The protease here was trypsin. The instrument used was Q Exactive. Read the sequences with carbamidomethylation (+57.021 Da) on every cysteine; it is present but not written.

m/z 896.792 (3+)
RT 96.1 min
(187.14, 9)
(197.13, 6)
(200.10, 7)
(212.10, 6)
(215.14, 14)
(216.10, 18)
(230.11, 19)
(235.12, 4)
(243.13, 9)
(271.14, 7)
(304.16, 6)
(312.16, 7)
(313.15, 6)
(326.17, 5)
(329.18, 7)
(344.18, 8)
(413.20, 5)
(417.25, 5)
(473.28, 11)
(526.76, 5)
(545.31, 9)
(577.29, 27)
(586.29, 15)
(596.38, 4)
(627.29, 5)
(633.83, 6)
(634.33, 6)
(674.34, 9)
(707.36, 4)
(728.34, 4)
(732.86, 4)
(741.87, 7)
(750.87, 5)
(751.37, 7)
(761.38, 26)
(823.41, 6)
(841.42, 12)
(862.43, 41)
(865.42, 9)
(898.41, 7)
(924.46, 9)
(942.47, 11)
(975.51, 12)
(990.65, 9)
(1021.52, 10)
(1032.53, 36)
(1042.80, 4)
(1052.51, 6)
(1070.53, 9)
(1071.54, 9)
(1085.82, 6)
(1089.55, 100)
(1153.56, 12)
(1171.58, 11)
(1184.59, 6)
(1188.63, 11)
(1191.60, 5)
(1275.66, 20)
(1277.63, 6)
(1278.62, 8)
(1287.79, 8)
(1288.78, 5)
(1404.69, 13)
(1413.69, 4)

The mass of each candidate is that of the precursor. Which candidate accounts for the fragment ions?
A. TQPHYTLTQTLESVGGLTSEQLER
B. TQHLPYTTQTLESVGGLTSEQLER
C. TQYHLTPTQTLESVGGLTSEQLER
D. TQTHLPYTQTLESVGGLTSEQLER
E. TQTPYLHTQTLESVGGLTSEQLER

Candidate A, TQPHYTLTQTLESVGGLTSEQLER. Match counts for b and y ions: 24 for A, 22 for B, 22 for C, 22 for D and 22 for E.

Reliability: 0.90
Fragment annotation: 304.16 = y2; 417.25 = y3; 545.31 = y4; 674.34 = y5; 761.38 = y6; 862.43 = y7; 975.51 = y8; 1032.53 = y9; 1089.55 = y10; 1188.63 = y11; 1275.66 = y12; 1404.69 = y13; 924.46 = y17++; 230.11 = b2; 627.29 = b5; 728.34 = b6; 841.42 = b7; 942.47 = b8; 1070.53 = b9; 1171.58 = b10; 586.29 = b10++; 1413.69 = b12; 707.36 = b12++; 750.87 = b13++; 1071.54 = y10-H2O; 865.42 = y16-NH3++; 212.10 = b2-H2O; 823.41 = b7-H2O; 1052.51 = b9-H2O; 526.76 = b9-H2O++; 1153.56 = b10-H2O; 577.29 = b10-H2O++; 633.83 = b11-H2O++; 634.33 = b11-NH3++; 741.87 = b13-H2O++; 1184.59 = b22-NH3++; 187.14 = int(TL-CO); 197.13 = int(TL-H2O); 215.14 = int(TL); 235.12 = int(PH); 243.13 = int(LE); 326.17 = int(TLE-H2O); 329.18 = int(GGLT); 344.18 = int(TLE); 751.37 = b13++ isotope